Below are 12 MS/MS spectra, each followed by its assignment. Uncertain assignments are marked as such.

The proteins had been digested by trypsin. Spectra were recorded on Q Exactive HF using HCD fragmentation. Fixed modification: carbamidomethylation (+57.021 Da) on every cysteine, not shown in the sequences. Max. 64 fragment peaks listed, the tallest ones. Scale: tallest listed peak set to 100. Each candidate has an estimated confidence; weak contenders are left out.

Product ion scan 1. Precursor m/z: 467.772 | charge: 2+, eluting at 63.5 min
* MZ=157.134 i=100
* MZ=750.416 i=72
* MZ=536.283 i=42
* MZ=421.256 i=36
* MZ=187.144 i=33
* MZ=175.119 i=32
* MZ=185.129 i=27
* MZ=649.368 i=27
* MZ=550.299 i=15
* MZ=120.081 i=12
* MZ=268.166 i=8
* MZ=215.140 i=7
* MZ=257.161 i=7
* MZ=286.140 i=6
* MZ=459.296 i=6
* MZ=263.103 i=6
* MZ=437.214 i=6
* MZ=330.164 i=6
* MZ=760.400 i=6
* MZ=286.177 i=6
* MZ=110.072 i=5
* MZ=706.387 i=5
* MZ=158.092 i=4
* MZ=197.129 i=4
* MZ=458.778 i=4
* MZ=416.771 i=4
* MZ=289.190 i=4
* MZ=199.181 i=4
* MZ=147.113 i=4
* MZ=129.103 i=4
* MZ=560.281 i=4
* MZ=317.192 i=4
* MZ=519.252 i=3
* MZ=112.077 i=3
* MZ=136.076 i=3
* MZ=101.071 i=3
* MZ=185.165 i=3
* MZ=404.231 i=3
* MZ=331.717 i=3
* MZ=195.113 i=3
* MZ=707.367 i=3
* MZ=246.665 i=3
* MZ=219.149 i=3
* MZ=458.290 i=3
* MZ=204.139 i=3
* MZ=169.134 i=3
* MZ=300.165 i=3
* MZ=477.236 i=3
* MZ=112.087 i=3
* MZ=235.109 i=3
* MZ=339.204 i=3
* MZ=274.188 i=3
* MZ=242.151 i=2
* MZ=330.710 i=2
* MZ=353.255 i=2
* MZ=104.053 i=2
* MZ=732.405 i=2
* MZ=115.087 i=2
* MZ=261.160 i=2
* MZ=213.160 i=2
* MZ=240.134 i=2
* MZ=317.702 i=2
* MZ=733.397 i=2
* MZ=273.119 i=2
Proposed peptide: AITIDFVR (prob. 95%)
Modifications: none
Matched intensity: 75%
Backbone bonds with an ion: 6 of 7
Assigned peaks:
157.13  a2
750.42  y6
536.28  y4
421.26  y3
187.14  int(IT-CO)
175.12  y1
185.13  b2
649.37  y5
120.08  imm(F)
268.17  b3-H2O
215.14  int(IT)
257.16  y2-NH3
263.10  int(DF)
330.16  int(TID)
286.18  b3
158.09  y1-NH3
197.13  int(IT-H2O)
519.25  y4-NH3
404.23  y3-NH3
477.24  int(TIDF)
112.09  imm(R-NH3)
235.11  int(DF-CO)
274.19  y2
732.41  y6-H2O

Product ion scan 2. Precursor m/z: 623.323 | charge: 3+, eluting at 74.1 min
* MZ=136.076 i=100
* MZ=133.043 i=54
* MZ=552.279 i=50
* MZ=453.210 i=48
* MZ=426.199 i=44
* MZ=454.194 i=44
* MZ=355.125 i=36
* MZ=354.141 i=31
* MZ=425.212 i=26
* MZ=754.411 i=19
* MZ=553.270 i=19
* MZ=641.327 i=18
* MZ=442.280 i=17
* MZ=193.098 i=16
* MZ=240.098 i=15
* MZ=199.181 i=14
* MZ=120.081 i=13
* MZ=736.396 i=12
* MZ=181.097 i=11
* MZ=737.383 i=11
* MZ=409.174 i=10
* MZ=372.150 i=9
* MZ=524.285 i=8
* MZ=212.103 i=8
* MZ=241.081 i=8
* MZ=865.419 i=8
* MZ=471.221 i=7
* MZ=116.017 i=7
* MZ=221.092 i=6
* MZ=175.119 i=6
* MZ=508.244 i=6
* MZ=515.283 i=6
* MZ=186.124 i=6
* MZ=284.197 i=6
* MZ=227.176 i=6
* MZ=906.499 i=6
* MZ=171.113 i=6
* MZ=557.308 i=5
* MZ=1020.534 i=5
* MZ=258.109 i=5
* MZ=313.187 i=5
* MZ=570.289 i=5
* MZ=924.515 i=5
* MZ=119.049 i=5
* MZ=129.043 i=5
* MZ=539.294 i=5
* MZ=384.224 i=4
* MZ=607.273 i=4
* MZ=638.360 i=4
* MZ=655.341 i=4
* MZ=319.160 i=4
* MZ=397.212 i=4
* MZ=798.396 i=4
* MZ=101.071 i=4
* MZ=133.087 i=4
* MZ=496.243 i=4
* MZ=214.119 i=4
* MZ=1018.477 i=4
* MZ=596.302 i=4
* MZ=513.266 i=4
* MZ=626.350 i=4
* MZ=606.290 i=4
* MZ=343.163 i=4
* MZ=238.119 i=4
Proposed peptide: no confident match

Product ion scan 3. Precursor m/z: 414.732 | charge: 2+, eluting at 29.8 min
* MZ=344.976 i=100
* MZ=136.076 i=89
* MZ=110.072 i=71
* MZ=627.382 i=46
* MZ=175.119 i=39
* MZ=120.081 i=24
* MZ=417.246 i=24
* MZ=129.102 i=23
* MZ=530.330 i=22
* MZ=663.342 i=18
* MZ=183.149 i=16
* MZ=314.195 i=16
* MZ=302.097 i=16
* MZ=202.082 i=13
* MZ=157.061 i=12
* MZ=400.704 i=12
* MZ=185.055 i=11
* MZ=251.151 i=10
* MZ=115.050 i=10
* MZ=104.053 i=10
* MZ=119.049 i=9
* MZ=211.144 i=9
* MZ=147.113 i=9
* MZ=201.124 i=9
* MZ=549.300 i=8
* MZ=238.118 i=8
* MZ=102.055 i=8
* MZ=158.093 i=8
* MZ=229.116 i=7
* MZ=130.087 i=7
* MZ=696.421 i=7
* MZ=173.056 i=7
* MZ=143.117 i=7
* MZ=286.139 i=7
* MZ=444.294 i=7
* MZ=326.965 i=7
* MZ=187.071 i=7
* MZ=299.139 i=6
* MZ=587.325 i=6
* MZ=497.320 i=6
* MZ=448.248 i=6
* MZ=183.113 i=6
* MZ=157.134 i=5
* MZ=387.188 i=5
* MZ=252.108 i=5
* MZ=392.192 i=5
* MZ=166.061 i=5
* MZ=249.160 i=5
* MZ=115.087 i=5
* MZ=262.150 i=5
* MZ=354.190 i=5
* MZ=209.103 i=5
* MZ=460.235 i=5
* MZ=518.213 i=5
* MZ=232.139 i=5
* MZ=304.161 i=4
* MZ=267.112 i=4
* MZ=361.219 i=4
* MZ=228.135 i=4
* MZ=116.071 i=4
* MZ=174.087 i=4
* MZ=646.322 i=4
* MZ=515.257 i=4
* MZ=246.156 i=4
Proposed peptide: SNPLIER (prob. 80%)
Assigned peaks:
627.38  y5
175.12  y1
417.25  y3
530.33  y4
314.20  y5++
202.08  b2
185.06  b2-NH3
102.06  imm(E)
158.09  y1-NH3
299.14  b3
304.16  y2
174.09  a2

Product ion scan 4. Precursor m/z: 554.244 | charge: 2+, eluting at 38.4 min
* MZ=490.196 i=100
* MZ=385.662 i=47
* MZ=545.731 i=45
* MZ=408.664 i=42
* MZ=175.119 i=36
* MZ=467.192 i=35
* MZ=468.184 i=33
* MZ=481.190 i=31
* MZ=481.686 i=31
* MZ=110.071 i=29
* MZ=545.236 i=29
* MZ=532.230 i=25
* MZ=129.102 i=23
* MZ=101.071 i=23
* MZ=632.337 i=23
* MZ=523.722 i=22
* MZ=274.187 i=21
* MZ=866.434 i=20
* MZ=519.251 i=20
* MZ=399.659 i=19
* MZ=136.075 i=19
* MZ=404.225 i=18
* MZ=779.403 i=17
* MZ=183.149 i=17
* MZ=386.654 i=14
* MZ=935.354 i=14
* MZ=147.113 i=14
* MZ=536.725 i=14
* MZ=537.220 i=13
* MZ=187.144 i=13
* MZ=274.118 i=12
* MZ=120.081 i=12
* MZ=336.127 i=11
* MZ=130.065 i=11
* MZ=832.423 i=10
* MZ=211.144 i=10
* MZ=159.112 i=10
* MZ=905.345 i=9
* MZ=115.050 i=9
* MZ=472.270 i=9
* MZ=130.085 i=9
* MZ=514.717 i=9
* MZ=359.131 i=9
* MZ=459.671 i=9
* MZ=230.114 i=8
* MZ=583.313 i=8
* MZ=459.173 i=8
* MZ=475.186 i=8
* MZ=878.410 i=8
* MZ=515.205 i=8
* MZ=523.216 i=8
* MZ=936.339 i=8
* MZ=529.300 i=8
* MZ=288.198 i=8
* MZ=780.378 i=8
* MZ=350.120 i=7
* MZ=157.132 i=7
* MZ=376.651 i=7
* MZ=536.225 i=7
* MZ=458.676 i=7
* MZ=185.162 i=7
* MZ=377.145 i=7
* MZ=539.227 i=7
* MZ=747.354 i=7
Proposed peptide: unknown

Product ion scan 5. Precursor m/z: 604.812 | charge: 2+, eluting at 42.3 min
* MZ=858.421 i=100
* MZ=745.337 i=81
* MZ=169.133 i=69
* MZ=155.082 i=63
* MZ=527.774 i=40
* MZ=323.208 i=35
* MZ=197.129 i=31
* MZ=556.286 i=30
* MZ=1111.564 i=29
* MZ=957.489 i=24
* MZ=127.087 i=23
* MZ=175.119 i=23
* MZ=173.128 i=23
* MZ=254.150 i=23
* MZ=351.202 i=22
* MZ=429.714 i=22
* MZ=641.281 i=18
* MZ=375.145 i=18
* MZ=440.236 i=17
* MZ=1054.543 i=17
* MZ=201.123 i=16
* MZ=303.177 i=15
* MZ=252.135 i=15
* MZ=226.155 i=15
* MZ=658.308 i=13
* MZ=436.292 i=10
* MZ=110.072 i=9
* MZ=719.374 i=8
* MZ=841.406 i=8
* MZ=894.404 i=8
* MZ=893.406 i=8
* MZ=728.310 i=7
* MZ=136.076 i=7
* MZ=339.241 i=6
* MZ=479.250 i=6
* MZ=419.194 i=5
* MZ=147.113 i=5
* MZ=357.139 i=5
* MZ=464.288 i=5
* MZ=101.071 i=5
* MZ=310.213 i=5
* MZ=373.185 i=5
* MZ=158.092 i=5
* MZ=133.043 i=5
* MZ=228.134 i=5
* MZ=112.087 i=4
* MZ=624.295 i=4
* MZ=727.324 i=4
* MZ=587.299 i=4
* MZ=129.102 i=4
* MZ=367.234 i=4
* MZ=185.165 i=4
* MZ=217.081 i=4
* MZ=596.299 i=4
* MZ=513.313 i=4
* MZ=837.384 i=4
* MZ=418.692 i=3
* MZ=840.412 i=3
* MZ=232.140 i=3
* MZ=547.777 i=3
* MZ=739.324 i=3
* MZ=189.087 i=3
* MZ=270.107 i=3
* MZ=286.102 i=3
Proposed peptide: unassigned

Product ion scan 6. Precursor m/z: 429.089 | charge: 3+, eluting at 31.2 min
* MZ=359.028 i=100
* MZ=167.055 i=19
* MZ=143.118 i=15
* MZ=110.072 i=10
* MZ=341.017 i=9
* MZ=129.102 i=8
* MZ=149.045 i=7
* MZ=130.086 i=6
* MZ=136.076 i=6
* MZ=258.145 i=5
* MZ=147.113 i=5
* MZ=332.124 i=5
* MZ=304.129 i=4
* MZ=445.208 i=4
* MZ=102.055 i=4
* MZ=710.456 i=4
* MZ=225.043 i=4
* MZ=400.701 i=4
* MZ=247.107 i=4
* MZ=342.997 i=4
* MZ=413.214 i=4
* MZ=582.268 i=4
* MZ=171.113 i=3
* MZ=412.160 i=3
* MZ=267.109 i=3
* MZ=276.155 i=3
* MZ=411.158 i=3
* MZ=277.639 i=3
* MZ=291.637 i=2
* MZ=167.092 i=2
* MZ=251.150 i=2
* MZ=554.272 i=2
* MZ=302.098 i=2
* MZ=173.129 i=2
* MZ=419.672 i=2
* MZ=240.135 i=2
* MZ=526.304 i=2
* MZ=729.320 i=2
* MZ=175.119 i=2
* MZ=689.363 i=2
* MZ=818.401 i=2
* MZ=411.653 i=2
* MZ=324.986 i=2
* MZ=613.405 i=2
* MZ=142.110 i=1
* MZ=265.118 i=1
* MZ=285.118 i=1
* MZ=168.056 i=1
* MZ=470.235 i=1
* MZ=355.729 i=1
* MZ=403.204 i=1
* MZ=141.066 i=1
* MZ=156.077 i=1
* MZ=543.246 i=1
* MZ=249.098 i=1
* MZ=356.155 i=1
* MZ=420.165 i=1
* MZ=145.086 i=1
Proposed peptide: unidentified

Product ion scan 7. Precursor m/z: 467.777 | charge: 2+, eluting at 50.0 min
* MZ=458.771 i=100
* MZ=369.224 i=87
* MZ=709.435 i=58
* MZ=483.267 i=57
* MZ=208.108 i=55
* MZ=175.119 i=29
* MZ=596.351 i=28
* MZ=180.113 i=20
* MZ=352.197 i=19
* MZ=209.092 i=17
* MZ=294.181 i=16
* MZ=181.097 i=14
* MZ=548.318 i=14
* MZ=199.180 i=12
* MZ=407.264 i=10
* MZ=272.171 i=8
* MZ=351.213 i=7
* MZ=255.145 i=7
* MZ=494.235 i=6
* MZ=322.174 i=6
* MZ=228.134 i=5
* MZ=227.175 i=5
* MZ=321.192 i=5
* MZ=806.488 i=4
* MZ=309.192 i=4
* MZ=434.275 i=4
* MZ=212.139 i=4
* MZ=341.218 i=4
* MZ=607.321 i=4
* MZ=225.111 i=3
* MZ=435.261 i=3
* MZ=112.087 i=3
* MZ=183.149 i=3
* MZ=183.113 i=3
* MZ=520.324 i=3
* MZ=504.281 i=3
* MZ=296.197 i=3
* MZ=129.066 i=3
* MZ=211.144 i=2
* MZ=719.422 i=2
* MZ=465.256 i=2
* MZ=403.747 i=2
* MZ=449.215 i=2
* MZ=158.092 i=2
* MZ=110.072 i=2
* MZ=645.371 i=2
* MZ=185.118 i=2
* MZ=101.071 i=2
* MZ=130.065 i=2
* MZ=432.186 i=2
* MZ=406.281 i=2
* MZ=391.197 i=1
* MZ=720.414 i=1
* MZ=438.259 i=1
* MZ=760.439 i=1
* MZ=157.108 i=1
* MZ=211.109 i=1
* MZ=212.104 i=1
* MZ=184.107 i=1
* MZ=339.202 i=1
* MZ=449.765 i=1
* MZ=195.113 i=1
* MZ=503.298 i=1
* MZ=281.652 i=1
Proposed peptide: QVYLQKR (prob. 30%)
Assigned peaks:
458.77  prec-H2O++
175.12  y1
228.13  b2
806.49  y6
112.09  imm(R-NH3)
504.28  b4
403.75  y6++
158.09  y1-NH3
101.07  a1
391.20  b3
760.44  b6
157.11  y1-H2O
211.11  b2-NH3

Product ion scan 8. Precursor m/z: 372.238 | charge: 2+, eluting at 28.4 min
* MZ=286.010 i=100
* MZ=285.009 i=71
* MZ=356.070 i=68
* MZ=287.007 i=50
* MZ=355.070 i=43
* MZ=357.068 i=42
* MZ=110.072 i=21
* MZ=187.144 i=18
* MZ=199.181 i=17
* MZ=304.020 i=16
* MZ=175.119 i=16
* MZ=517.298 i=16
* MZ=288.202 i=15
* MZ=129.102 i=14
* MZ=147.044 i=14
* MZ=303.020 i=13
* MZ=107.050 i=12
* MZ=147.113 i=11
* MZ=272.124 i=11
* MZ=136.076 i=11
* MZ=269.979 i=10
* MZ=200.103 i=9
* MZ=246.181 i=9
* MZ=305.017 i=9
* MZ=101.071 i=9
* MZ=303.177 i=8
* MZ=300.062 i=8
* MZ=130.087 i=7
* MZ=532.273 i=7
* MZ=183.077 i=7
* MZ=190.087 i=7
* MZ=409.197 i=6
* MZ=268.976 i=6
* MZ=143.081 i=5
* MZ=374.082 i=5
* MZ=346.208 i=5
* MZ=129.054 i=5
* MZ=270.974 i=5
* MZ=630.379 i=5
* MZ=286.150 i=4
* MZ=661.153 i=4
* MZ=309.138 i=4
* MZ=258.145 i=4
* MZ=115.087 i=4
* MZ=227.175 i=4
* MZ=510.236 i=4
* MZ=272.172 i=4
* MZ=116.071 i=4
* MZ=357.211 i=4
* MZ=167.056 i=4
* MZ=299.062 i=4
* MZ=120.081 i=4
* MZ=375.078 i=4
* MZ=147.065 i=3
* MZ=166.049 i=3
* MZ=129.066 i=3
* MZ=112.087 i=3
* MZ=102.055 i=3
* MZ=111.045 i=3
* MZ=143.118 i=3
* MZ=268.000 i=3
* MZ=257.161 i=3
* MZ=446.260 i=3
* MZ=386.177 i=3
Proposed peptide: IIAAEVK (prob. 70%); ILAGLEK (prob. 10%)
More than one peptide fits the precursor and some of the fragments.
Assigned peaks for the leading candidate:
199.18  a2
517.30  y5
129.10  y1-H2O
147.11  y1
246.18  y2
130.09  y1-NH3
630.38  y6
227.18  b2
357.21  y3-H2O
102.06  imm(E)
446.26  y4

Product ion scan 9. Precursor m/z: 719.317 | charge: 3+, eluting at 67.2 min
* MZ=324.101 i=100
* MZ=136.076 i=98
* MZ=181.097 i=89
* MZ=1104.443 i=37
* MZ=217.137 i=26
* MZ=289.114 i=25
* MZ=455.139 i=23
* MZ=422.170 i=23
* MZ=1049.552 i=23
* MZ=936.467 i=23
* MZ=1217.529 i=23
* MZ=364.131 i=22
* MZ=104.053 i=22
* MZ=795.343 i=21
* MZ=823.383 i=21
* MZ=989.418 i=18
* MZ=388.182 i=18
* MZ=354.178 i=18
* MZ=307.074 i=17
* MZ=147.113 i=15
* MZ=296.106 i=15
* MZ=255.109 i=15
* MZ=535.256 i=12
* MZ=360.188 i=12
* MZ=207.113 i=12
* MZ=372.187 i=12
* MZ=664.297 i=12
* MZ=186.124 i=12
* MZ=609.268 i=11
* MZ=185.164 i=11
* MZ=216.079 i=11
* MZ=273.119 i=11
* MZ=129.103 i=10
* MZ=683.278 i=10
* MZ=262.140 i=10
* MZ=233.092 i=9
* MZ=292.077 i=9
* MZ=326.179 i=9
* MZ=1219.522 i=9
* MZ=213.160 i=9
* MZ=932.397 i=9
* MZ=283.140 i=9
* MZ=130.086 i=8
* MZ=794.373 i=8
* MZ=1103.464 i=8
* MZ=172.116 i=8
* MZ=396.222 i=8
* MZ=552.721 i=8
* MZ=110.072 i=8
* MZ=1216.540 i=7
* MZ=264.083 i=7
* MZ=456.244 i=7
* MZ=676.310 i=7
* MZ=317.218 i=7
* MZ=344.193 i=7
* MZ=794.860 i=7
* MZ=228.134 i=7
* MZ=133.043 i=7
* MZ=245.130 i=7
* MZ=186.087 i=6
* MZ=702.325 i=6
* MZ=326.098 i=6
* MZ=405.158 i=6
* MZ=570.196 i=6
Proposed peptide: none found

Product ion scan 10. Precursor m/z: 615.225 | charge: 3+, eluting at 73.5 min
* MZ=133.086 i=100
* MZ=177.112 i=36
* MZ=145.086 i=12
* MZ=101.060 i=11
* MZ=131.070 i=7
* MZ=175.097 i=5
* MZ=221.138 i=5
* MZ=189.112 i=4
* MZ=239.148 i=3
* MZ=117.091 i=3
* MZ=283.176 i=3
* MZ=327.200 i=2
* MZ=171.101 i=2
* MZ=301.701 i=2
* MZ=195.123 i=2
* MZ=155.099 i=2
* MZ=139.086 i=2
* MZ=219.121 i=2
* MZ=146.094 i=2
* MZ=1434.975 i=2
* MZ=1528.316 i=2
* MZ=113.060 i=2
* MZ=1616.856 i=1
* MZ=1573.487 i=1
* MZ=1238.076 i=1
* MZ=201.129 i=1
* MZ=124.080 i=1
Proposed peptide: none found

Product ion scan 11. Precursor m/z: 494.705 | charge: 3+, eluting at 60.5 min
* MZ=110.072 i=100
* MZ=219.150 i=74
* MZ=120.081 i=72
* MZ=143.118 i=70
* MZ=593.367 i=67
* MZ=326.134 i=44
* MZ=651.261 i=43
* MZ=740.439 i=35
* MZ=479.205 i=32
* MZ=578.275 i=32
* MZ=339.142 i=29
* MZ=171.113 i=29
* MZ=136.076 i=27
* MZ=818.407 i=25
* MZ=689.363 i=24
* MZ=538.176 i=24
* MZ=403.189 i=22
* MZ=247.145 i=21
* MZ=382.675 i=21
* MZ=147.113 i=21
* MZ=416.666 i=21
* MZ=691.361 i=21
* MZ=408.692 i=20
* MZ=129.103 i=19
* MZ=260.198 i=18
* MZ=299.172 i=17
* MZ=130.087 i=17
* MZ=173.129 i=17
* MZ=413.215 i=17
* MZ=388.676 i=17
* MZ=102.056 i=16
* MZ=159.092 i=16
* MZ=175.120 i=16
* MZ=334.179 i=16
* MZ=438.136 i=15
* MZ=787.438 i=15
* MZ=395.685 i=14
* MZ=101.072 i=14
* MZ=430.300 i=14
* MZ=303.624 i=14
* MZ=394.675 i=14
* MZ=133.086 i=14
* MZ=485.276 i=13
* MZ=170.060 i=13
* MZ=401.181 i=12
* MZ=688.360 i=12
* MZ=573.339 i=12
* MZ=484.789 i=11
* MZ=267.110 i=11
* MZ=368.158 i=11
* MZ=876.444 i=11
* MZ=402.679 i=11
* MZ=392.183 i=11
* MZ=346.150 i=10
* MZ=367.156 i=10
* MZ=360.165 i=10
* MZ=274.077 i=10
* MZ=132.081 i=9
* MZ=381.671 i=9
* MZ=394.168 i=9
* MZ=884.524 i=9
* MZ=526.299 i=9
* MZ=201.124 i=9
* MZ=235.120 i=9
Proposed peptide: no peptide assigned

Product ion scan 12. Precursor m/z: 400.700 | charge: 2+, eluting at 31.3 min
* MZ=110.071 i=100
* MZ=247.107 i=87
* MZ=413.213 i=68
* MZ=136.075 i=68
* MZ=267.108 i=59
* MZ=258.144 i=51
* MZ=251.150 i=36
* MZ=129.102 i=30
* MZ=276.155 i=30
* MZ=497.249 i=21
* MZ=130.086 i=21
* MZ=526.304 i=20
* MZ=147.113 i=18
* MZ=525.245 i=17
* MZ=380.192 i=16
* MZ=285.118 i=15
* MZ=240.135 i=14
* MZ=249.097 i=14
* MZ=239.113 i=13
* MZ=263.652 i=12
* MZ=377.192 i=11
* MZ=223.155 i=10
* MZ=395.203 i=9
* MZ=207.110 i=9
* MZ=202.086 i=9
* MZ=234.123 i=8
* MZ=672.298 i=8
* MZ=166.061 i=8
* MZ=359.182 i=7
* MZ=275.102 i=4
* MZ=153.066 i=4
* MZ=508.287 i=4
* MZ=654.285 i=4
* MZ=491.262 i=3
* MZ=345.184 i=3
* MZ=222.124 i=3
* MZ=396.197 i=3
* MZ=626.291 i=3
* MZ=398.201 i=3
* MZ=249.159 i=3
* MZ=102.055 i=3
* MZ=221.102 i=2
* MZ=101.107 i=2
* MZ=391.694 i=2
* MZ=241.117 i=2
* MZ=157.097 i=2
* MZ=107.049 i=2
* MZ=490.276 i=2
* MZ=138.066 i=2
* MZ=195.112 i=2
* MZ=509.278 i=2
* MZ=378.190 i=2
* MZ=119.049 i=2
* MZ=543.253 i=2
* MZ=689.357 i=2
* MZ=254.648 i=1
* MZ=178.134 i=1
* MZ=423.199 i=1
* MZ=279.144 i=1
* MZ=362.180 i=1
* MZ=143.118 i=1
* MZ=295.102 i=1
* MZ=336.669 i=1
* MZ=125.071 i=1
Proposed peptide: none found